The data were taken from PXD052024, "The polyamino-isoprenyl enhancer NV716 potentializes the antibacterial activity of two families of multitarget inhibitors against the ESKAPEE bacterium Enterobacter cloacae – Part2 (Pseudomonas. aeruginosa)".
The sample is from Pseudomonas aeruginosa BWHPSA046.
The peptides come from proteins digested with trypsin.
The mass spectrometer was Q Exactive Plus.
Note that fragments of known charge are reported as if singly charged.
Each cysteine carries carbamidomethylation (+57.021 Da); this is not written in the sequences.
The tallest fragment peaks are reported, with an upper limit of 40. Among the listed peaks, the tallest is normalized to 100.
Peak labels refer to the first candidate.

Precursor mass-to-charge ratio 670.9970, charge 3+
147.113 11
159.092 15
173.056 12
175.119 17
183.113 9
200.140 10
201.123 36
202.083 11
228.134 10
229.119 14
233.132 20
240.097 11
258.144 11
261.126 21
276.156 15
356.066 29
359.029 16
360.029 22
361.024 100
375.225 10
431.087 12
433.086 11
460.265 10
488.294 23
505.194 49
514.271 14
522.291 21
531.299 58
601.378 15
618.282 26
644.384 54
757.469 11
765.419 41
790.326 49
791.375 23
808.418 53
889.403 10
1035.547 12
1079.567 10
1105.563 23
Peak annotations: {"147.11": "y1 +K", "276.16": "y2 +E", "375.23": "y3 +V", "522.29": "y4 +F", "808.42": "y6 +DK[+43.0058]", "1035.55": "y8 +NI", "261.13": "b2 +M[+15.9949]L", "505.19": "b4 +DE", "618.28": "b5 +I", "790.33": "b7 +GD", "889.40": "b8 +V", "258.14": "y2-H2O", "1105.56": "y9-NH3", "233.13": "a2"}
Putative peptide: M[+15.9949]LDEIGDVSNIDK[+43.0058]FVEK
Reliability: very likely
Could also be: none found
PTMs: oxidation on M1 and carbamylation on K13; Share of listed intensity explained: 36%; Residues whose order the peaks leave open: M1-L2, D3-E4, G6-D7, N10-I11, D12-K13